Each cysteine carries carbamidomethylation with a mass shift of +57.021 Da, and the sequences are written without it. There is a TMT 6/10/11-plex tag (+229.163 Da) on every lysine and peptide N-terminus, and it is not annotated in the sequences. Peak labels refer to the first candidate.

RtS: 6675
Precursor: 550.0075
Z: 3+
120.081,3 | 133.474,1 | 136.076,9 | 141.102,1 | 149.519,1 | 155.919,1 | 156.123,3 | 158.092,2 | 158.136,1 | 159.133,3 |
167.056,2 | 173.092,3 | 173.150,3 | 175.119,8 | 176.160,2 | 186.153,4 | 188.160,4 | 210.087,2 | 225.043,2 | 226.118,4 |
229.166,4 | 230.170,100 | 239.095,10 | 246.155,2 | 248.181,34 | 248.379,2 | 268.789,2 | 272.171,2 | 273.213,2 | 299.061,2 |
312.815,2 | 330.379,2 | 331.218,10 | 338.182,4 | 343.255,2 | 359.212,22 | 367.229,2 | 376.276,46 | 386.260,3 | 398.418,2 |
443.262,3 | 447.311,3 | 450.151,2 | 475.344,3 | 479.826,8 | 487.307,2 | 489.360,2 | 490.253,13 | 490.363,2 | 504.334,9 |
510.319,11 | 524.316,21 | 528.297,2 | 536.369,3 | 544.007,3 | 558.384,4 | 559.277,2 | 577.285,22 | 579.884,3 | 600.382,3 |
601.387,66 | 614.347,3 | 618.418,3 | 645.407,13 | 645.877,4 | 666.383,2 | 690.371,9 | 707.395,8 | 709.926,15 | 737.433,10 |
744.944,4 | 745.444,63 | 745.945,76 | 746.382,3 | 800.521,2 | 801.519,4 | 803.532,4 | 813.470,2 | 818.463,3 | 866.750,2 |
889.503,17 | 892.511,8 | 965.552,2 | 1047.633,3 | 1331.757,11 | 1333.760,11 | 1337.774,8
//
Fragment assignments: 230.17 (tag ion) | 601.39 (y3) | 376.28 (y1) | 577.29 (b3) | 359.21 (b1) | 524.32 (b5++) | 645.41 (y7++) | 490.25 (b2) | 331.22 (a1) | 690.37 (b4) | 504.33 (y2) | 479.83 (y4++) | 558.38 (internal SIK) | 1047.63 (b5) | 544.01 (p-H2O+++) | 579.88 (y6++) | 536.37 (y5++) | 487.31 (y2-NH3) | 559.28 (b3-H2O)
First choice: EMSIKPQK, probability 0.99
PTMs: only the fixed ones; Formula: C65[13C]12H133N14[15N]3O19S; Monoisotopic mass: 1646.9998 Da; Error: +0.5 ppm; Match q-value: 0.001; Protein: Neuroblast differentiation-associated protein AHNAK (AHNAK, Q09666); Position in protein: 1443-1450; Organism: Homo sapiens; Observed mass: 1647.001 Da; Termini: one end was not made by the enzyme; Order not fixed by the main ion series: none

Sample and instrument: organism=Homo sapiens. Sample conditions: material: lung tissue; clinical group: never-smoker lung adenocarcinoma without EGFR or ALK alteration; extract: tryptic peptides, high-pH reversed-phase fraction, global proteome; fraction: 14. Peptides were generated by digestion with trypsin. Mass spectrometer: Q Exactive. Fragmentation method: HCD.